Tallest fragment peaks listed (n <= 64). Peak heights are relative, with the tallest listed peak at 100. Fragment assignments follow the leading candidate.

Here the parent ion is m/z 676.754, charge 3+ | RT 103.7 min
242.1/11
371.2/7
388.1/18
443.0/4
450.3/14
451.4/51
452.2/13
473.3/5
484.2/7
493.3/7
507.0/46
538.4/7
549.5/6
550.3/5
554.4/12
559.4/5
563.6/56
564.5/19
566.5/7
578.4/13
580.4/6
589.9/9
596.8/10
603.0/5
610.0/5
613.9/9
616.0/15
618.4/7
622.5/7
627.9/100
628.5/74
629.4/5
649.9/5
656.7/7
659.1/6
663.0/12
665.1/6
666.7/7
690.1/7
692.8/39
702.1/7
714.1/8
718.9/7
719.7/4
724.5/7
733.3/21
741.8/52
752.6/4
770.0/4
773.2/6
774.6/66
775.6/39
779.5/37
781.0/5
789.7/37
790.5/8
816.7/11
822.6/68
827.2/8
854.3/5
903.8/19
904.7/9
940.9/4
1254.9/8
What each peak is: 451.4 (y1), 774.6 (y4), 388.1 (y4^2), 903.8 (y5), 827.2 (y12^2), 450.3 (b6^2), 507.0 (b7^2), 563.6 (b8^2), 1254.9 (b9), 627.9 (b9^2), 733.3 (b11^2), 789.7 (b12^2), 752.6 (b5-H2O), 554.4 (b8-H2O^2), 452.2 (y1 iso1), 775.6 (y4 iso1), 904.7 (y5 iso1)
Call: [+304.2071]-AGHSLELIEPLIK[+304.2071]
How sure: 0.99
Modified residues: a TMTpro tag on the N-terminus and a TMTpro tag on K13 | Elemental formula: C81[13C]14H160N18[15N]4O25 | Theoretical neutral mass: 2027.2276 Da | Intensity explained: 48% | Cleavages seen: 7 of 12

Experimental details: Sample source (organism): Homo sapiens. Recorded for this sample: strain: Ramos; material: cells. The digestion used trypsin. Note that fragmentation was by CID. Low-resolution MS/MS; allow 0.5 m/z on fragment masses.